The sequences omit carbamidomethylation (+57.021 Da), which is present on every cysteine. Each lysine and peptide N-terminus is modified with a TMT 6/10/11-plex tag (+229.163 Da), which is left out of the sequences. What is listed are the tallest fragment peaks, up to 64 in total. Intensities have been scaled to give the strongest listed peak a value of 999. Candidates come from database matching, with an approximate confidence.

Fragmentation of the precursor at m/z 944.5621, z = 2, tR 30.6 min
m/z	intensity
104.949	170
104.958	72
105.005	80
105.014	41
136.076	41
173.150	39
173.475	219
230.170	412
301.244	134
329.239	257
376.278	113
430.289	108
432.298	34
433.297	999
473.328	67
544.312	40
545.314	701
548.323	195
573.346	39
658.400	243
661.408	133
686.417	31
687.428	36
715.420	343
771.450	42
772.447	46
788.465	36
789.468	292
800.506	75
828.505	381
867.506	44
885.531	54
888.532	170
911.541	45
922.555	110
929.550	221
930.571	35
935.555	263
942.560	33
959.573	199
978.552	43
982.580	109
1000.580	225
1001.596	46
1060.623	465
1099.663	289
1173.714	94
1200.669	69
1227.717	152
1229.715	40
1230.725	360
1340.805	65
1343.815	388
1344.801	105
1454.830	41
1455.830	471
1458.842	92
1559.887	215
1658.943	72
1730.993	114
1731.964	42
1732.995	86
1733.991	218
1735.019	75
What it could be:
* VTDLGITAVQLDGK (0.99)
Molecular formula: C78[13C]8H148N18[15N]2O26
Calculated mass: 1887.1083 Da
Precursor error: +0.7 ppm
Matched intensity: 80%
Backbone bonds with an ion: 13 of 13
Protein: Pherophorin domain-containing protein (CHLRE_02g077550v5, A8IA98)
Organism: Chlamydomonas reinhardtii
Measured neutral mass: 1887.110 Da
Annotation: tag ion 230.170, a1 301.244, b1 329.239, y1 376.278, b2 430.289, y2 433.297, b3 545.314, y3 548.323, b4 658.400, y4 661.408, a5 687.428, b5 715.420, y5-H2O 771.450, y5-NH3 772.447, y5 789.468, a6 800.506, b6 828.505, y6 888.532, b7-H2O 911.541, b7 929.550, precursor-H2O++ 935.555, y7 959.573, b8-H2O 982.580, b8 1000.580, y8 1060.623, b9 1099.663, y9 1173.714, b10 1227.717, y10 1230.725, b11 1340.805, y11 1343.815, b12 1455.830, y12 1458.842, y13 1559.887

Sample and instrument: This one is from Chlamydomonas reinhardtii. The sample: material: extracellular vesicles from culture medium. The peptides result from digestion with trypsin. The peptide ions were fragmented by HCD; the mass spectrometer was Orbitrap Fusion.